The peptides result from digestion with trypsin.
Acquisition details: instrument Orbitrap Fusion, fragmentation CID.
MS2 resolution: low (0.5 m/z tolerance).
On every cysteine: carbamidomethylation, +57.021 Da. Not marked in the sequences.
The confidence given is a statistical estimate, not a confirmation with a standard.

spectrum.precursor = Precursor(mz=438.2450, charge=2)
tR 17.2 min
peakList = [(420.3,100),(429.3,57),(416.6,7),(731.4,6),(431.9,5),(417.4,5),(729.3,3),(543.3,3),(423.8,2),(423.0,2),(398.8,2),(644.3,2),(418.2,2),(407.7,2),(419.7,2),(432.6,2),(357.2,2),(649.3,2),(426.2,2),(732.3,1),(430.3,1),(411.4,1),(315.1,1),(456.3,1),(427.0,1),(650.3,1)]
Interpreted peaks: 543.3 = y5 | 731.4 = y7 +ST | 420.3 = b4 | 729.3 = b7 +PIV | 429.3 = prec-H2O++ | 732.3 = y7 13C
Proposed peptide: (carb)-TSTSPIVK
Est. probability: 90%
Not ruled out: n/a
Mods: carbamylation on the N-terminus
Calculated mass: 874.4760 Da
Share of listed intensity explained: 80%
Bond coverage: 4 of 7
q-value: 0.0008
Neutral mass: 874.475 Da